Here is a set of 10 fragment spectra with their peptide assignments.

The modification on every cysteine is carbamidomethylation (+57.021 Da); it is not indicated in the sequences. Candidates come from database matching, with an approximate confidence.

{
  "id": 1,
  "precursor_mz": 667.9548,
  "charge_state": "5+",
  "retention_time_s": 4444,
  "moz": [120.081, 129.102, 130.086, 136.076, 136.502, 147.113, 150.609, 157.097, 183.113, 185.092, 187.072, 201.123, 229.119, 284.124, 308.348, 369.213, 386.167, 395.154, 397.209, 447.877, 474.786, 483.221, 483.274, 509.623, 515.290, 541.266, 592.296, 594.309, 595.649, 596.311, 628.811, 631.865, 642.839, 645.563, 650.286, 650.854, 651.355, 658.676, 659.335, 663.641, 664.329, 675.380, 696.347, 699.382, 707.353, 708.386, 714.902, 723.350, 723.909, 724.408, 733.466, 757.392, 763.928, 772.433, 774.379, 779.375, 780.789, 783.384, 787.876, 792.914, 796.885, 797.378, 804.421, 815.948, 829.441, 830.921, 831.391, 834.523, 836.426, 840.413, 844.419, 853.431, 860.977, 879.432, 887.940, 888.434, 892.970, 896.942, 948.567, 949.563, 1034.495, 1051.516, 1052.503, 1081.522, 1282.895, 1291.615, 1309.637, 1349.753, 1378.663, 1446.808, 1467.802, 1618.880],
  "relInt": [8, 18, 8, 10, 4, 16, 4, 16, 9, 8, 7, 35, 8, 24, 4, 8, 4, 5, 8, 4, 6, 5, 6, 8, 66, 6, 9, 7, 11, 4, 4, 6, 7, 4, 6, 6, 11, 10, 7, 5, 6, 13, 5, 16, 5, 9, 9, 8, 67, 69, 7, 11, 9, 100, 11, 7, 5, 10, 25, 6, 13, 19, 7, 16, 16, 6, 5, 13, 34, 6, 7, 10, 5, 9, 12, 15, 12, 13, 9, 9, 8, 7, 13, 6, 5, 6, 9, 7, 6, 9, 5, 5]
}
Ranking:
1. EVTYRSTNTKEPGEISPPSSNLNTGFRLIK - 0.90
Formula: C145H235N41O49
Share of listed intensity explained: 65%
Bonds covered: 13 of 29
Order not shown by the fragments: E1-V2, T3-T9, K10-E11, P12-E14, S20-L22, G25-I29
Fragment matches: y14++ = 772.433, y13++ 13C = 724.408, y13++ = 723.909, y14+++ = 515.290, a2 = 201.123, b14-H2O++ = 787.876, internal EPG = 284.124, y1-H2O = 129.102, internal SP-CO = 157.097, y15++ = 815.948, y1 = 147.113, b16-NH3++ = 888.434, b14++ = 796.885, b16++ = 896.942, y7 = 834.523, y12++ = 675.380, b9 = 1052.503, b16-H2O++ = 887.940, b15++ = 853.431, immonium Y = 136.076, b11 = 1309.637, y8 13C = 949.563, y8 = 948.567, y13-H2O++ = 714.902, y14-NH3++ = 763.928, y13 = 1446.808, internal PGEI = 397.209, y1-NH3 = 130.086, internal SP = 185.092, b13-H2O++ = 723.350, b9-H2O = 1034.495, b2 = 229.119, immonium F = 120.081, y12 = 1349.753, b15-H2O++ = 844.419, y6 = 733.466, internal GE = 187.072, b11-H2O = 1291.615, y11++ = 631.865, y8++ = 474.786, internal PPSSN = 483.221, internal PSSN = 386.167

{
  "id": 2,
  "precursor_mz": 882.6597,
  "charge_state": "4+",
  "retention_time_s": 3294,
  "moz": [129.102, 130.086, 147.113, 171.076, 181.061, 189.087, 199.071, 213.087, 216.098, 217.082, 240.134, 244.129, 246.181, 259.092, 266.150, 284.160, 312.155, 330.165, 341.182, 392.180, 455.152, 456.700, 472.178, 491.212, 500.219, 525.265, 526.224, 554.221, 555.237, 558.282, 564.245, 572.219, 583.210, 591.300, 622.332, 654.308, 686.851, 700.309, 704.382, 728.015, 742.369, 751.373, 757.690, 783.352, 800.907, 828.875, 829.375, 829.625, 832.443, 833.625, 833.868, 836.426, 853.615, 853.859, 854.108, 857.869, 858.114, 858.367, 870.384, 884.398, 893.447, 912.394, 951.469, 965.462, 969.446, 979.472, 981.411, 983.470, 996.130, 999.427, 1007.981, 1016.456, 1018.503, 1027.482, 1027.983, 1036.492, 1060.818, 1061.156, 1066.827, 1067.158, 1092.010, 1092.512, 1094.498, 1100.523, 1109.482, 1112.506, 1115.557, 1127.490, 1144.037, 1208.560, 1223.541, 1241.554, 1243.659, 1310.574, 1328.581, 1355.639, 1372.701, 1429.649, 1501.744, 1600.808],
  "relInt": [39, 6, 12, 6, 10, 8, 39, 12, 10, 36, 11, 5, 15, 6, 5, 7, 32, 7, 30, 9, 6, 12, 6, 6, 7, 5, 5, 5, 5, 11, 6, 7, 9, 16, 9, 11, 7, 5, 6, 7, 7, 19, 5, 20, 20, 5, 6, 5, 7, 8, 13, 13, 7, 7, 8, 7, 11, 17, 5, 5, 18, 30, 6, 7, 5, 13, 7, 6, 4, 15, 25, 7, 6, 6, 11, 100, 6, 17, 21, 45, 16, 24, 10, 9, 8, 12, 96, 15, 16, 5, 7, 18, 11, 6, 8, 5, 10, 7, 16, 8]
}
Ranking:
1. ESLPDKPSEEESQGGGDNAVEEKPGEQISEEVK - 0.99
Formula: C145H231N39O63
Share of listed intensity explained: 71%
Bonds covered: 24 of 32
Order not shown by the fragments: E1-S2, P4-D5, P7-E9, G16-D17, G25-E26, S29-E31
Fragment matches: y20++ = 1036.492, y10 = 1115.557, y30+++ 13C = 1067.158, b2-H2O = 199.071, y1-H2O = 129.102, b2 = 217.082, b3-H2O = 312.155, internal PDK = 341.182, y19++ = 1007.981, y21-NH3++ 13C = 1092.512, y30+++ = 1066.827, y14++ = 800.907, y13++ = 751.373, y16++ = 893.447, b11 = 1241.554, y22++ = 1144.037, y13 = 1501.744, y5 = 591.300, y21-NH3++ = 1092.010, y2 = 246.181, y18++ = 979.472, y15++ = 836.426, internal PD = 213.087, b10 = 1112.506, y1 = 147.113, y10++ = 558.282, y11 = 1243.659, y20-NH3++ = 1027.983, internal PDKPSE = 654.308, b10-H2O = 1094.498, y12 = 1372.701, internal SQ = 216.098, y11++ = 622.332, y21++ = 1100.523, b12 = 1328.581, y14 = 1600.808, a2 = 189.087, y27++ = 1429.649, y12++ = 686.851, internal PSEEE = 572.219, b9-H2O = 965.462, y7 = 832.443, y13-H2O++ = 742.369, b3 = 330.165, b11-H2O = 1223.541, y6 = 704.382, y9 = 1018.503, b9 = 983.470, y20-H2O++ = 1027.482, internal EE = 259.092, b12-H2O = 1310.574, y1-NH3 = 130.086, y23++ = 1208.560, internal PDKPS = 525.265, internal DK = 244.129, y28+++ = 996.130

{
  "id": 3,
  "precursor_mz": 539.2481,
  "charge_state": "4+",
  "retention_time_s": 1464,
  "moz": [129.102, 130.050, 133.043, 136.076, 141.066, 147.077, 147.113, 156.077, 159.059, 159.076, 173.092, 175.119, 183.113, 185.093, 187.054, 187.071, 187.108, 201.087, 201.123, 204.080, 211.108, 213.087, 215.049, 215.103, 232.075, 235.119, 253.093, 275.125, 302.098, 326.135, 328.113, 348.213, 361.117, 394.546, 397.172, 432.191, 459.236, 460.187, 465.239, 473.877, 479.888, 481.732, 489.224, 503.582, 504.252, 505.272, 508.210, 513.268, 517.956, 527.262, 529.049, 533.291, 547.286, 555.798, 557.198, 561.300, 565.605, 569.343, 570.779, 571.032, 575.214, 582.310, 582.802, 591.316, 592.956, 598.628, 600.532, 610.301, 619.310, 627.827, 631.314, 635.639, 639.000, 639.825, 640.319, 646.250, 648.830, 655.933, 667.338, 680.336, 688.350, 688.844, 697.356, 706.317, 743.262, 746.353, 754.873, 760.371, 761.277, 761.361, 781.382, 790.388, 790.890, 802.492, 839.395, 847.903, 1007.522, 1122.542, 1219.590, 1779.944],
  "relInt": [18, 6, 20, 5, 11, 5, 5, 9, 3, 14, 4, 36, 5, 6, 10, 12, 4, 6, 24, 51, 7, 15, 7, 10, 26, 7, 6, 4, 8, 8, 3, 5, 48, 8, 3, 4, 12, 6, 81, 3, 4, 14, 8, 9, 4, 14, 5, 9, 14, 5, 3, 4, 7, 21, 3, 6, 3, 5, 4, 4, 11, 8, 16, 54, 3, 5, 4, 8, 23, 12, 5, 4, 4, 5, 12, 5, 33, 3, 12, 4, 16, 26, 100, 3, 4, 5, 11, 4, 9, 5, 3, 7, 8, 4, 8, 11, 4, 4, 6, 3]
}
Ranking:
1. CAEVDADPDATGQERHARR - 0.99
Formula: C84H136N32O33S
Share of listed intensity explained: 70%
Bonds covered: 12 of 18
Order not shown by the fragments: C1-A2, G12-E14, R15-R18
Fragment matches: y12++ = 697.356, y12+++ = 465.239, y10++ = 591.316, a2 = 204.080, b3 = 361.117, y1 = 175.119, y11++ = 648.830, b2 = 232.075, y12-NH3++ = 688.844, y9++ = 555.798, a1 = 133.043, y12-H2O++ = 688.350, y10-NH3++ = 582.802, internal DP = 213.087, y8++ = 505.272, internal TG = 159.076, y11-NH3++ = 640.319, internal DA = 187.071, y13++ = 754.873, y15++ = 847.903, b5 = 575.214, internal TG-H2O = 141.066, internal VD = 215.103, b7 = 761.277, y13+++ = 503.582, y10+++ = 394.546, y15-NH3++ = 839.395, y14++ 13C = 790.890, internal DAD = 302.098, y10-H2O++ = 582.310, y14++ = 790.388, y9-NH3++ = 547.286, b4 = 460.187, internal DP-CO = 185.093, internal AE = 201.087, y11-H2O++ = 639.825, y14+++ = 527.262, y13-NH3++ = 746.353, b6 = 646.250, y5++ = 348.213, y16+++ = 598.628, internal VD-CO = 187.108, b7-H2O = 743.262, a4 = 432.191, internal AT = 173.092, y14-H2O++ = 781.382, y15+++ = 565.605, b5-H2O = 557.198, internal DPD = 328.113

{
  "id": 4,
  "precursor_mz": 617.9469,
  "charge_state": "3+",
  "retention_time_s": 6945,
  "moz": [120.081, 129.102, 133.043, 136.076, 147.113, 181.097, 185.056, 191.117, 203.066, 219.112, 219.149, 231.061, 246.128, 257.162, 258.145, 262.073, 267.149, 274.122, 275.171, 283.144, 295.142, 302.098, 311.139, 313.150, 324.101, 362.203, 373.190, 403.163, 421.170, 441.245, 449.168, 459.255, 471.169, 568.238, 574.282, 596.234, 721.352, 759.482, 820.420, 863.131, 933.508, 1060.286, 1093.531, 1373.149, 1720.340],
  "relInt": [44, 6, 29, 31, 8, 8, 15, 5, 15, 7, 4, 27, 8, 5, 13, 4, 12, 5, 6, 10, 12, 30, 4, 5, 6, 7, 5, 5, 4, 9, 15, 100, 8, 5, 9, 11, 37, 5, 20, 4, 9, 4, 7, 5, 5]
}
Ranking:
1. DDAFFYCLVFDPSQK - 0.99
Formula: C86H118N18O26S
Share of listed intensity explained: 90%
Bonds covered: 13 of 14
Order not shown by the fragments: none
Fragment matches: y4 = 459.255, immonium F = 120.081, y6 = 721.352, immonium Y = 136.076, b3 = 302.098, immonium C(cam) = 133.043, b2 = 231.061, y7 = 820.420, a2 = 203.066, b4 = 449.168, y2-NH3 = 258.145, internal FF-CO = 267.149, internal FF = 295.142, b5 = 596.234, internal FY-CO = 283.144, y8 = 933.508, y4-H2O = 441.245, y5 = 574.282, internal FYC = 471.169, internal CL-CO = 246.128, y1 = 147.113, y3 = 362.203, y9 = 1093.531, internal AF = 219.112, internal YC = 324.101, y1-H2O = 129.102, y2 = 275.171, internal PSQ = 313.150, internal AF-CO = 191.117, internal CL = 274.122, internal CLV = 373.190, y2-H2O = 257.162, a5 = 568.238, a4 = 421.170, internal FY = 311.139

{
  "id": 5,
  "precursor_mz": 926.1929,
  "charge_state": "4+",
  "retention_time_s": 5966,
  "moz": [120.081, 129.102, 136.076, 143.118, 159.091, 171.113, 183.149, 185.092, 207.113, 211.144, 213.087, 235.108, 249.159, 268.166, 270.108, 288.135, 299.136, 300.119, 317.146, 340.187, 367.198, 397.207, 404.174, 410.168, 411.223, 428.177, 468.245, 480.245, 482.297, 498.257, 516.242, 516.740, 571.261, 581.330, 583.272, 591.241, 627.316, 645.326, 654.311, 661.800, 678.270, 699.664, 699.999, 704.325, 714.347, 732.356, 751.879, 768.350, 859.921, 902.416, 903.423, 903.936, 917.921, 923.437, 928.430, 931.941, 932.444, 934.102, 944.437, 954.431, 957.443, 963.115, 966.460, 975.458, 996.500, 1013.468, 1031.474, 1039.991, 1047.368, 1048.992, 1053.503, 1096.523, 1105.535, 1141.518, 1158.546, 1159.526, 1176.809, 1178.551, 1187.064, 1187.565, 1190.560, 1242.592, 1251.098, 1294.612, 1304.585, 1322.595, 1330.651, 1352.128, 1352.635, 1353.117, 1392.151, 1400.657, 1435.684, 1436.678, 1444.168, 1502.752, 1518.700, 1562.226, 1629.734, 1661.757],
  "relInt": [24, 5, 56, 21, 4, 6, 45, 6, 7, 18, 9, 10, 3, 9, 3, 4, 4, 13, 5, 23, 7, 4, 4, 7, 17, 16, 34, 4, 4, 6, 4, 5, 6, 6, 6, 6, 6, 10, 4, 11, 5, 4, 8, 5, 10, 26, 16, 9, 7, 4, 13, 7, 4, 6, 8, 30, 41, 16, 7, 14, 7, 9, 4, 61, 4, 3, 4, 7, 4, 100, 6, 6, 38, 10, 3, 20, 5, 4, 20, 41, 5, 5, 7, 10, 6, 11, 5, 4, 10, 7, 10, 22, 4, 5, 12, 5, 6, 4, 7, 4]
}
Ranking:
1. GIPIEASFSPDSQYIFSGSTDGRVHVWNADTGYK - 0.99
Formula: C166H241N43O54
Share of listed intensity explained: 77%
Bonds covered: 23 of 33
Order not shown by the fragments: G1-I2, I4-A6, S7-F8, G18-S19, T20-D21, G22-V24, G32-K34
Fragment matches: y19++ = 1048.992, y18++ = 975.458, immonium Y = 136.076, internal IP-CO = 183.149, y21++ 13C = 1187.565, y17++ 13C = 932.444, y20++ = 1105.535, y4 = 468.245, y17++ = 931.941, immonium F = 120.081, internal PIE = 340.187, y25++ = 1400.657, a2 = 143.118, y21++ = 1187.064, internal IP = 211.144, internal PIEA = 411.223, y13++ = 751.879, y25+++ = 934.102, internal PDSQ = 428.177, y8 = 954.431, internal SPD = 300.119, y26++ = 1444.168, internal SF = 235.108, y23++ = 1294.612, internal PIEASF = 645.326, y25-NH3++ = 1392.151, y24++ 13C = 1352.635, internal PD = 213.087, y7 = 768.350, b3 = 268.166, y26+++ = 963.115, y19+++ 13C = 699.999, y19-H2O++ = 1039.991, y15++ = 859.921, y3 = 367.198, y22++ = 1251.098, internal SF-CO = 207.113, internal PDSQY = 591.241, b11-H2O = 1096.523, b2 = 171.113, y5 = 583.272, internal SP = 185.092, b6 = 581.330, y17-NH3++ = 923.437, internal PIEAS = 498.257, y9 = 1053.503, internal PDSQYI = 704.325, y1-H2O = 129.102, y10 = 1190.560, y13 = 1502.752, y22-NH3++ = 1242.592, y19+++ = 699.664, y21-NH3++ = 1178.551, y18-H2O++ = 966.460, y6 = 654.311, immonium W = 159.091, y24++ = 1352.128

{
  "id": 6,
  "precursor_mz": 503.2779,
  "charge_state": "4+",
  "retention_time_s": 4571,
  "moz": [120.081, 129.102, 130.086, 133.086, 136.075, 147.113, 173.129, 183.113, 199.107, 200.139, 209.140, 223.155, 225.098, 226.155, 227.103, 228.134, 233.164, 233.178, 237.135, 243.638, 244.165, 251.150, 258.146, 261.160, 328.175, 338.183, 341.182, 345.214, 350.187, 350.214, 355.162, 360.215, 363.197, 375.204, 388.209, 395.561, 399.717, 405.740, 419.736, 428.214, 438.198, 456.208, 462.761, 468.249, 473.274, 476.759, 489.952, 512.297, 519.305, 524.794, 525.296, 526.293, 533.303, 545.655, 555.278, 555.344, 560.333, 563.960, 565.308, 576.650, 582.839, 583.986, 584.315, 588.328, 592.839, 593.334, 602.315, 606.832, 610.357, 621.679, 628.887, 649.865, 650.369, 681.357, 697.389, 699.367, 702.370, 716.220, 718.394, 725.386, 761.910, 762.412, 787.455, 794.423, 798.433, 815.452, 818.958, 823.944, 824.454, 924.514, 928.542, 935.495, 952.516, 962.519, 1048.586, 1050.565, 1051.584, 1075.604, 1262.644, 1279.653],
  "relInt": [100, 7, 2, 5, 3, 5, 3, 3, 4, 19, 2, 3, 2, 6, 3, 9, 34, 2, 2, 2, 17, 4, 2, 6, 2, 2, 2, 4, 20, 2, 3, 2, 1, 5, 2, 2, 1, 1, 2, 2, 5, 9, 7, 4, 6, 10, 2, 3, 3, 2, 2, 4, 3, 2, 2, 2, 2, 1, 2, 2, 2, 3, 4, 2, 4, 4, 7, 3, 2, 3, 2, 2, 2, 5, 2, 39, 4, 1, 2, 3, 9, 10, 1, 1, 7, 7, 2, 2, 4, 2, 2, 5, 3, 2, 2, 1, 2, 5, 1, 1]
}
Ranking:
1. FLNISHLHLHVPEGATPK - 0.99
Formula: C93H144N26O24
Share of listed intensity explained: 70%
Bonds covered: 15 of 17
Order not shown by the fragments: L7-H8, G14-A15
Fragment matches: immonium F = 120.081, y7 = 699.367, a2 = 233.164, y7++ = 350.187, y2 = 244.165, y14++ 13C = 762.412, y14++ = 761.910, y5-H2O++ = 228.134, internal PEGAT = 456.208, y1-H2O = 129.102, y6 = 602.315, y8 = 798.433, y5 = 473.274, y2-H2O = 226.155, b2 = 261.160, b9 = 1075.604, y7-H2O = 681.357, y1 = 147.113, b3 = 375.204, y9 = 935.495, internal TP = 199.107, internal HL = 251.150, y3 = 345.214, y16+++ 13C = 584.315, y9++ = 468.249, b10++ = 606.832, y17+++ = 621.679, internal PEGA = 355.162, internal HL-CO = 223.155, y16+++ = 583.986, internal PE = 227.103, y7-H2O++ = 341.182, internal HLH = 388.209, internal HV-CO = 209.140, y1-NH3 = 130.086, b8 = 962.519, y13++ = 718.394, y10++ 13C = 525.296, y10++ = 524.794, internal SH = 225.098, y12++ 13C = 650.369, y12++ = 649.865, internal HV = 237.135, y10 = 1048.586, internal ISH = 338.183, y8++ = 399.717

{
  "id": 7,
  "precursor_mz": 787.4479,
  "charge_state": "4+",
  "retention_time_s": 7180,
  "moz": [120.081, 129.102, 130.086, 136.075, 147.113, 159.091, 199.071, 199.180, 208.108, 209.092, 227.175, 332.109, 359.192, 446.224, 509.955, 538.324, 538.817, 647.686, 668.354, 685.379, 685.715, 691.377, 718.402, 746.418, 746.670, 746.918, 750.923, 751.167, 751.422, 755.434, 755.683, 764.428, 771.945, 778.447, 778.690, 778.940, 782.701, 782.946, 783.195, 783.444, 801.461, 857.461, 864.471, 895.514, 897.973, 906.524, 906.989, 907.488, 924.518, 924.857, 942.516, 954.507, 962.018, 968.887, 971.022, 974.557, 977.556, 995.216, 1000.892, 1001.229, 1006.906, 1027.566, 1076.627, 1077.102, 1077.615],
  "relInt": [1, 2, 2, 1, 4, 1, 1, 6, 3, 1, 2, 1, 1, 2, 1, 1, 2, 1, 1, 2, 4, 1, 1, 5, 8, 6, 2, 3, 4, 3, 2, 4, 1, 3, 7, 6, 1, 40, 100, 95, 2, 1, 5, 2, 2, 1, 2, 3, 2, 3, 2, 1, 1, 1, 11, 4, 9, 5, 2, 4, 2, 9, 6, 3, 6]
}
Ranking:
1. QPGFVRPVIVLGAVADIARERLLTESPDK - 0.99
Formula: C141H236N40O41
Share of listed intensity explained: 82%
Bonds covered: 14 of 28
Order not shown by the fragments: G3-F4, V5-R6, P7-I9, A15-D16, I17-E25, P27-D28
Fragment matches: p-NH3++++ = 783.195, p-NH3++++ 13C = 783.444, p-H2O++++ = 782.946, y18++ = 971.022, y19++ = 1027.566, b9-NH3 = 977.556, internal LL-CO = 199.180, b10-NH3 = 1076.627, b8-NH3 = 864.471, y27+++ = 974.557, b28+++ 13C = 1001.229, y1 = 147.113, y13++ = 764.428, y16++ 13C = 907.488, y20++ = 1077.102, y28++++ = 755.434, b2-H2O = 208.108, y16++ = 906.989, y28+++ = 1006.906, b6 = 685.379, y1-H2O = 129.102, y17++ = 942.516, y1-NH3 = 130.086, y4 = 446.224, internal LL = 227.175, b16-H2O++ = 801.461, y28++++ 13C = 755.683, b28+++ = 1000.892, b10-NH3++ = 538.817, y13+++ = 509.955, y15++ = 857.461, y18-H2O++ = 962.018, immonium F = 120.081, b10-H2O++ = 538.324, b6-NH3 = 668.354, y3 = 359.192, y18+++ = 647.686, y20+++ = 718.402, y25+++ = 906.524, b2-NH3 = 209.092

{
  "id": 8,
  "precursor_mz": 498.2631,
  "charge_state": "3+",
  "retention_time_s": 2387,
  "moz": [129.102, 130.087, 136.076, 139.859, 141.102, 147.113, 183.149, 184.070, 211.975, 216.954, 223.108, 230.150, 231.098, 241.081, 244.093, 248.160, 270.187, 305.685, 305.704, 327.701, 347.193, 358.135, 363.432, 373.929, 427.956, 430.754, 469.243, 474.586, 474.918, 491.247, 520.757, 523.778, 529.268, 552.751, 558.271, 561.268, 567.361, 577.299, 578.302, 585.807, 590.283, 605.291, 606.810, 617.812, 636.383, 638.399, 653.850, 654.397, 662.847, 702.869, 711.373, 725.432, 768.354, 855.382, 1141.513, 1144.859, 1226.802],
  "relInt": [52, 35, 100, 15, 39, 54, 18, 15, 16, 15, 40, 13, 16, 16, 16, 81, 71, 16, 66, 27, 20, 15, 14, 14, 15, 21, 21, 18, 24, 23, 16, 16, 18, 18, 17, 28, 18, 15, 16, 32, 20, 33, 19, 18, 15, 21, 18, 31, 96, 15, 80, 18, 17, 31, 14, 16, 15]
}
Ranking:
1. APLRSLSYNNETK - 0.99
Formula: C64H105N19O22
Share of listed intensity explained: 53%
Bonds covered: 8 of 12
Order not shown by the fragments: L3-L6, N10-E11
Fragment matches: immonium Y = 136.076, y11++ = 662.847, y2 = 248.160, y12++ = 711.373, y1 = 147.113, y1-H2O = 129.102, a2 = 141.102, y1-NH3 = 130.087, y5 = 605.291, internal PLRSLS = 654.397, y7 = 855.382, y12+++ 13C = 474.918, y4 = 491.247, b6 = 638.399, b7 = 725.432, internal PLRSL = 567.361, y12+++ = 474.586, y6 = 768.354, internal ET = 231.098, internal NE = 244.093, internal NNE = 358.135, y2-H2O = 230.150

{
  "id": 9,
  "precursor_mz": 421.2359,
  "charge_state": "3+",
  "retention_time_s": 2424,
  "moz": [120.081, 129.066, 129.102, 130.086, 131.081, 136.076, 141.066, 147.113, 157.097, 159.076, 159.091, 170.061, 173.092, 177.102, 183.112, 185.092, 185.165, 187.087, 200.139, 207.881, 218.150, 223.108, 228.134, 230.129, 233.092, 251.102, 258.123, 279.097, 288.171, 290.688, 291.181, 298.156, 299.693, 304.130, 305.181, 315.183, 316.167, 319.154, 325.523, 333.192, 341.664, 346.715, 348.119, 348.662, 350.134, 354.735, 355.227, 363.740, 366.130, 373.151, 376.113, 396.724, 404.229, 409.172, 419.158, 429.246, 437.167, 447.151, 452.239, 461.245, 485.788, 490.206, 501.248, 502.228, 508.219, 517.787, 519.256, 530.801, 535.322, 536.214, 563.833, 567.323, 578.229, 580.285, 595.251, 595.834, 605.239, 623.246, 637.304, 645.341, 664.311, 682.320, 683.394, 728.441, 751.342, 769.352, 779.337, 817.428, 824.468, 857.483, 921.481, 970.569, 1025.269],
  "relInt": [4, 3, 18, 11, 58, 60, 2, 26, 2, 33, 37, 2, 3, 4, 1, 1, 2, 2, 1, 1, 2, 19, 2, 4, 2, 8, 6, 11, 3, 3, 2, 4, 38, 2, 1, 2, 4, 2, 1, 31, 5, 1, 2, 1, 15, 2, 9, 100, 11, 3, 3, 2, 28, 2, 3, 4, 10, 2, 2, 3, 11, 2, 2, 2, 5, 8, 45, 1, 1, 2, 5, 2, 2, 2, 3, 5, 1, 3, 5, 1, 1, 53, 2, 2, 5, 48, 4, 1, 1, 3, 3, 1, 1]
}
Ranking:
1. AGVIEM[+15.9949]RALSAK - 0.90
Formula: C53H96N16O17S
Share of listed intensity explained: 14%
Bonds covered: 8 of 11
Order not shown by the fragments: M6-L9
Fragment matches: y1 = 147.113, y1-H2O = 129.102, y1-NH3 = 130.086, y9-CH4SO++ = 485.788, y9++ = 517.787, y11++ = 595.834, y11-CH4SO++ = 563.833, y8-CH4SO++ = 429.246, y8++ = 461.245, b2 = 129.066, y8 = 921.481, y8-CH4SO = 857.483, b3 = 228.134, y7++ = 396.724, y10++ = 567.323, y8-H2O++ = 452.239, y7-CH4SO = 728.441, y2 = 218.150, y9-CH4SO = 970.569, y10-CH4SO++ = 535.322, a3 = 200.139, y3 = 305.181

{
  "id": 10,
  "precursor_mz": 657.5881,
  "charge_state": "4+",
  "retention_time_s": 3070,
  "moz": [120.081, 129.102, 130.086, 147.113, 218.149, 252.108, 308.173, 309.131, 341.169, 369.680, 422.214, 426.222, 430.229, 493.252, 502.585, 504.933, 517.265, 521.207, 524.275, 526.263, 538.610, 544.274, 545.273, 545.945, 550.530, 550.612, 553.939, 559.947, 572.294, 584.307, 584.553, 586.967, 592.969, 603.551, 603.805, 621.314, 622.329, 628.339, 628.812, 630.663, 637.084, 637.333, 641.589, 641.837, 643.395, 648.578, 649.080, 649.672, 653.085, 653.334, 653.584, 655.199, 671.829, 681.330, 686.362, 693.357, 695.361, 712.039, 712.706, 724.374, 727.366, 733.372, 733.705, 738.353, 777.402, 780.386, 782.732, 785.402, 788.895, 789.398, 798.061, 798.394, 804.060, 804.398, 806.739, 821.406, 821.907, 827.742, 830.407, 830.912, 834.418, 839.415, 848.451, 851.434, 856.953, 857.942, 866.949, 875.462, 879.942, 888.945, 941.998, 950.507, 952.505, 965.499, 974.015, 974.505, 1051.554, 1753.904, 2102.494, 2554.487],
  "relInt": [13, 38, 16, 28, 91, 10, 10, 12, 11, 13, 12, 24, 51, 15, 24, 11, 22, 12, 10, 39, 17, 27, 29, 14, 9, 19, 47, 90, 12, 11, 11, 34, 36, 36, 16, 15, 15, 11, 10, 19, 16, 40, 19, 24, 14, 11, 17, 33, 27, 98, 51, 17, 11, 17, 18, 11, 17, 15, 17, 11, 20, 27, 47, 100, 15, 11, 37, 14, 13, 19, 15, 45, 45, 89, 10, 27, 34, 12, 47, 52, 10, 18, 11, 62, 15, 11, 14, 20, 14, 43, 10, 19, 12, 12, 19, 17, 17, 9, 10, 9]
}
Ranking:
1. M[+15.9949]GDRGRLARASGNFATVIGHNPDAK - 0.90
Formula: C109H179N39O35S
Share of listed intensity explained: 61%
Bonds covered: 10 of 24
Order not shown by the fragments: M1-F14, P22-D23
Fragment matches: y7 = 738.353, p-NH3++++ = 653.334, y2 = 218.149, b16+++ = 559.947, b23+++ 13C = 804.398, y8 = 851.434, b16-H2O++ 13C = 830.912, p-NH3++++ 13C = 653.584, y4 = 430.229, b21+++ 13C = 733.705, b16-H2O++ = 830.407, b23+++ = 804.060, b17++ = 888.945, b15+++ = 526.263, y1-H2O = 129.102, b17+++ = 592.969, b19+++ = 649.672, y1 = 147.113, p-H2O++++ = 653.085, y5 = 544.274, b21+++ = 733.372, p-CH4SO++++ 13C = 641.837, y8++ = 426.222, b14+++ = 502.585, p-CH4SO++++ = 641.589, b18+++ = 630.663, y9 = 950.507, b15++ 13C = 789.398, b16++ = 839.415, y10 = 1051.554, y6 = 681.330, b20+++ = 695.361, y1-NH3 = 130.086, b17-H2O++ = 879.942, immonium F = 120.081, y7++ = 369.680, b15++ = 788.895, b19-NH3++ = 965.499, internal IGHN = 422.214, internal GHN = 309.131, b24+++ = 827.742, b15-NH3++ = 780.386, y6++ = 341.169, internal HN = 252.108, y8-NH3 = 834.418, internal IGH = 308.173

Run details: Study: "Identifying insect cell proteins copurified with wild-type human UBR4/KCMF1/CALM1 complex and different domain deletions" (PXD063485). Sampled organism(s): Trichoplusia ni. Human UBR4/KCMF1/CALM1 E4 ubiquitin ligase complexes (wild type and deletions of the KCMF1 ZZ-DZB domain, the UBR4 BS2 domain or the UBR4 UBL domain) were purified from insect cells. LC-MS identified insect proteins that copurify with the complexes, looking for proteins lost on domain deletion. Digests with three proteases were used to map the native N-termini of the copurified proteins. Each run is a combined search result covering several complex variants. Experimental condition: strain: High Five cells; material: purified recombinant human UBR4/KCMF1/CALM1 complex with copurified insect proteins; extract: HisTrap affinity and size-exclusion purification. The protease here was trypsin. Precursors were fragmented using HCD; instrument: Orbitrap Exploris 480.